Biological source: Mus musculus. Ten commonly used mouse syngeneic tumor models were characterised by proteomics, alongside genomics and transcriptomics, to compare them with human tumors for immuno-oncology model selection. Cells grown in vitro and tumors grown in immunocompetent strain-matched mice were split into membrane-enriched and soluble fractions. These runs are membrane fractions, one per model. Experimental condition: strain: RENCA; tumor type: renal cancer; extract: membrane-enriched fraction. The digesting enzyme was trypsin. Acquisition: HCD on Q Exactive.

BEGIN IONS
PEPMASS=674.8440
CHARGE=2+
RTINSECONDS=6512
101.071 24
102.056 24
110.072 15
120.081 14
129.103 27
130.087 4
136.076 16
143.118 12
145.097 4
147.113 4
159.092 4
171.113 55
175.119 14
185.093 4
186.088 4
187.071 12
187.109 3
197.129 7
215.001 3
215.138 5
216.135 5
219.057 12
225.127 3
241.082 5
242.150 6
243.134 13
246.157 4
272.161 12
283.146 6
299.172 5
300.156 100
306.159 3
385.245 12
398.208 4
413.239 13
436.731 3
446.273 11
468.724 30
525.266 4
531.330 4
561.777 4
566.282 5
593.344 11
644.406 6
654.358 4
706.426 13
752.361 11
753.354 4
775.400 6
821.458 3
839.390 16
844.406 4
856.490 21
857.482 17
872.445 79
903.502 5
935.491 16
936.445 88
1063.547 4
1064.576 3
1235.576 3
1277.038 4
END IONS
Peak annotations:
* 102.06 = E immonium
* 143.12 = a2+
* 159.09 = W immonium
* 171.11 = b2+
* 175.12 = y1+
* 185.09 = int PS
* 187.07 = int GE
* 215.14 = int EL-CO
* 243.13 = int EL
* 272.16 = a3+
* 300.16 = b3+
* 306.16 = y2+
* 385.25 = a4+
* 413.24 = b4+
* 468.72 = y7++
* 525.27 = y8++
* 566.28 = y4+
* 752.36 = y5+
* 839.39 = y6+
* 872.45 = y7-CH4SO+
* 936.45 = y7+
Proposed sequence: LGELPSWIM(+15.99)MR, probability 95%; else LGELPSWIMM(+15.99)R, probability 5%
The site of the modification is ambiguous.
Mods: oxidation on M9 | Formula: C60H97N15O16S2 | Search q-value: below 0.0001 | Protein match: ATP synthase F(0) complex subunit f, mitochondrial (Atp5mf, P56135) | Protein positions: 17-27 | Species: Mus musculus | Measured neutral mass: 1347.673 Da | Stretches of unproven order: L1-G2, I8-M9